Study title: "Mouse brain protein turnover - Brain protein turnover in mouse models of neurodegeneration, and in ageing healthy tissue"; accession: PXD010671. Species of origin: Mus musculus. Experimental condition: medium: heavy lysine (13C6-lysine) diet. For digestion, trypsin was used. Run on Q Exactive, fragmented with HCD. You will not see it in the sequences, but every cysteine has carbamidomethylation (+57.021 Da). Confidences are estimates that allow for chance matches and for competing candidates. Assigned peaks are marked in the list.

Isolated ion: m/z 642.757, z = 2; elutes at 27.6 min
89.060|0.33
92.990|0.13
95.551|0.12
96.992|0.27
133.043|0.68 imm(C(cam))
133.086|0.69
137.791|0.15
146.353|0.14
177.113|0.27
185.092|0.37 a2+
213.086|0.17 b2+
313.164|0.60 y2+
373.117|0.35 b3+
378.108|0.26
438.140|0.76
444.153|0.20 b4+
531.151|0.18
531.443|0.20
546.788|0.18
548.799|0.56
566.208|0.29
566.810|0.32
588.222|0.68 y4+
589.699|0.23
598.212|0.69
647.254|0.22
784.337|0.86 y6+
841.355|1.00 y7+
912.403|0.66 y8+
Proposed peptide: DPCAGPVCDCK(+6.02) - 0.99
Modifications: a heavy SILAC label on K11
Formula: C43[13C]6H79N15O19S3
Calculated monoisotopic mass: 1283.5040 Da
Intensity explained: 48%
Backbone bonds with an ion: 6 of 10
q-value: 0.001
Protein: Voltage-dependent calcium channel subunit alpha-2/delta-1 (Cacna2d1, O08532)
Protein positions: 832-842
Organism: Mus musculus
Stretches of unproven order: D1-P2, P6-V7, C8-D9, C10-K11